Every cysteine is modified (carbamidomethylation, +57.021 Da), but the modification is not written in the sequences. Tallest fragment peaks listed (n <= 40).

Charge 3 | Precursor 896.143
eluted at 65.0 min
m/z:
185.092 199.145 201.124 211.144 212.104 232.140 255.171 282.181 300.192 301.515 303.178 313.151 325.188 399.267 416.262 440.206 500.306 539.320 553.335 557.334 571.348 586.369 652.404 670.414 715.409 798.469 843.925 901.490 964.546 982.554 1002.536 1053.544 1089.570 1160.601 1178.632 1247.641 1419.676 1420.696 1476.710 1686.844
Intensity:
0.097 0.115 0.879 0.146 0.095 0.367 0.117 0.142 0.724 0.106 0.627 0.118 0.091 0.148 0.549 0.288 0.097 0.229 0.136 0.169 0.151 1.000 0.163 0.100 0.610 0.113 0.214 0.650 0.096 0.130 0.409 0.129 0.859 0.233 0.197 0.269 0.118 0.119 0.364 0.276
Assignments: y2 232.140; y3 303.178; y4 416.262; y6 586.369; y7 715.409; y8 901.490; y9 1002.536; y10 1089.570; y11 1160.601; y12 1247.641; y14 1419.676; y15 1476.710; y17 1686.844; y17^2+ 843.925; b2 201.124; b3 300.192; b5 500.306; b6 557.334; b7 670.414; b9 798.469; b3-H2O 282.181; b6-H2O 539.320; b7-H2O 652.404; b11-H2O 982.554; int. VV 199.145; int. PL 211.144; int. PLGG 325.188
Likeliest peptide: TVVVTGIGATTPLGGDSASTWEGLIAGR
Match confidence: 99%
Modified residues: none
Chemical formula: C117H192N32O40
Calculated monoisotopic mass: 2685.3974 Da
Explained intensity: 84%
Bonds covered: 19 of 27
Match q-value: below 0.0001
Source protein: 3-oxoacyl-[acyl-carrier-protein] synthase 2 (OGH68_10895, A0ABY6I6U0)
Protein positions: 7-34
Observed mass: 2685.407 Da
Stretches of unproven order: T1-V2, V4-T5, G8-A9, P12-L13, G15-D16, G23-L24, G27-R28

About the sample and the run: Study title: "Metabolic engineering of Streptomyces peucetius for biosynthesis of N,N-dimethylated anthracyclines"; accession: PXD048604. The sample material stems from Streptomyces peucetius subsp. caesius. Cleaved with trypsin. MS/MS on Q Exactive HF, fragmentation by HCD.